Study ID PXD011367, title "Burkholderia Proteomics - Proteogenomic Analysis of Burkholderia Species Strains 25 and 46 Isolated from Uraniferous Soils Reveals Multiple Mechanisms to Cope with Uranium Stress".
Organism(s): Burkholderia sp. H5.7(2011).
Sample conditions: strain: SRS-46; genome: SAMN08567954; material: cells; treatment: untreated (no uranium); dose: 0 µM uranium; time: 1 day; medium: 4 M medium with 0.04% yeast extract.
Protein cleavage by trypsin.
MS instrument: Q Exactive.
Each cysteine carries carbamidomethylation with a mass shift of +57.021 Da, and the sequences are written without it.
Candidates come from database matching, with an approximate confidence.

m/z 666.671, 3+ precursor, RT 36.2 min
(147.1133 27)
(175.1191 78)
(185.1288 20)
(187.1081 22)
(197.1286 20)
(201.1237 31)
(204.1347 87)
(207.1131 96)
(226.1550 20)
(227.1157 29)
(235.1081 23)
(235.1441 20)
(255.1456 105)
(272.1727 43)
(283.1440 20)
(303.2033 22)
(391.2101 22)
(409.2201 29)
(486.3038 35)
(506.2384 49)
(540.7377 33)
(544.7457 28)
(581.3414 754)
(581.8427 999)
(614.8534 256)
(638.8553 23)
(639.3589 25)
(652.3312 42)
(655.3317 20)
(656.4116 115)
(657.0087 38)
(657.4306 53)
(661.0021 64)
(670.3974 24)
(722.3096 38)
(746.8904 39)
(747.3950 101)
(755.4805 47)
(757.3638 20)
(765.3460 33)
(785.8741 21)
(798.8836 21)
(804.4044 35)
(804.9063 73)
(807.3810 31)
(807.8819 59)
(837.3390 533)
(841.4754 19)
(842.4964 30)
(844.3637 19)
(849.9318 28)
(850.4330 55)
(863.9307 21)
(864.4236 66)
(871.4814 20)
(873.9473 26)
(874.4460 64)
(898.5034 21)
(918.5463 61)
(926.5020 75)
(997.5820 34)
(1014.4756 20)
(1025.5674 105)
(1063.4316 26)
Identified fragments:
* 175.1191 = y1
* 272.1727 = y2
* 486.3038 = y4
* 656.4116 = y6
* 755.4805 = y7
* 918.5463 = y8
* 581.3414 = y10++
* 638.8553 = y11++
* 746.8904 = y13++
* 804.4044 = y14++
* 235.1081 = b2
* 391.2101 = b3
* 506.2384 = b4
* 722.3096 = b6
* 837.3390 = b7
* 540.7377 = b9++
* 807.3810 = b14++
* 863.9307 = b15++
* 255.1456 = y2-NH3
* 235.1441 = y4-NH3++
* 873.9473 = y15-NH3++
* 1063.4316 = b9-NH3
* 207.1131 = a2
* 661.0021 = precursor-NH3+++
* 581.8427 = y10++ M+1
* 639.3589 = y11++ M+1
* 807.8819 = b14++ M+1
Interpretation: SFRDSEDSRYVGLTLPR (almost certain)
Calculated mass: 1996.9967 Da
Share of listed intensity explained: 68%
Cleavages seen: 12 of 16
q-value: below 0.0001